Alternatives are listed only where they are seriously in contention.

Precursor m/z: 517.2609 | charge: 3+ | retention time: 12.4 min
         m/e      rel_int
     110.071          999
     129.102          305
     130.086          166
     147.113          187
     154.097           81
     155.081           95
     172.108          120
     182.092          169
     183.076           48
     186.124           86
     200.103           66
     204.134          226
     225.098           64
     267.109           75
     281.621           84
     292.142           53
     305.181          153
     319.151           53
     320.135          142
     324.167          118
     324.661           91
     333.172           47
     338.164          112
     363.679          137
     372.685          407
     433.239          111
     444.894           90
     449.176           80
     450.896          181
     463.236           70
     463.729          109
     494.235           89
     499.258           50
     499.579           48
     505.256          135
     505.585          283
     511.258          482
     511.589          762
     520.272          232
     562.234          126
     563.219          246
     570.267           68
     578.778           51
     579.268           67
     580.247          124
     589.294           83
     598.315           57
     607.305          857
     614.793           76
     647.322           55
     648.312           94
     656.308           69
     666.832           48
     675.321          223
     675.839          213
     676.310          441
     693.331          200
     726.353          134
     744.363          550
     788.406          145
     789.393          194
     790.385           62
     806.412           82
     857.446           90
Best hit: QAHENIIHSSGATGK [firm]
Mods: none | Precursor error: -2.3 ppm | Share of listed intensity explained: 87% | Cleavages seen: 10 of 14 | Protein match: Zeta-crystallin (CRYZ, O97764) | Location: 310-324 | Termini: one end was not made by the enzyme | Residues whose order the peaks leave open: Q1-A2, H3-N5, G11-A12
Fragment ions: 110.071 Imm-H, 607.305 y7, 511.589 prec-17^3, 744.363 y8, 511.258 prec-18^3, 676.310 b6-17, 372.685 y8^2, 129.102 y1-18, 563.219 b5-17, 520.272 y6, 204.134 y2, 675.321 b6-18, 675.839 y13^2, 693.331 b6, 789.393 b7-17, 147.113 y1, 450.896 y13^3, 182.092 b2-18, 130.086 y1-17, 305.181 y3, 788.406 b7-18, 320.135 b3-17, 363.679 y8-18^2, 726.353 y8-18, 562.234 b5-18, 580.247 b5, 172.108 a2, 338.164 b6-18^2, 433.239 y5, 463.729 b8-17^2, 857.446 y9, 494.235 int HENI, 186.124 y2-18, 281.621 b5-18^2, 589.294 y7-18, 806.412 b7, 449.176 b4-17, 614.793 b12-17^2, 267.109 int HE, 463.236 b8-18^2, 579.268 b11-17^2, 200.103 b2, 225.098 int HS, 319.151 b3-18, 578.778 b11-18^2, 183.076 b2-17, 666.832 y13-18^2

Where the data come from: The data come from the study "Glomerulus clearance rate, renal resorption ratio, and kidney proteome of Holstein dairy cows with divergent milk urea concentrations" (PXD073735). The sample originates from Bos taurus. Sample conditions: strain: German Holstein; material: kidney cortex and medulla; medium: total mixed ration, 15% crude protein. Enzymatic digestion was performed using trypsin. Data acquired on Q Exactive HF.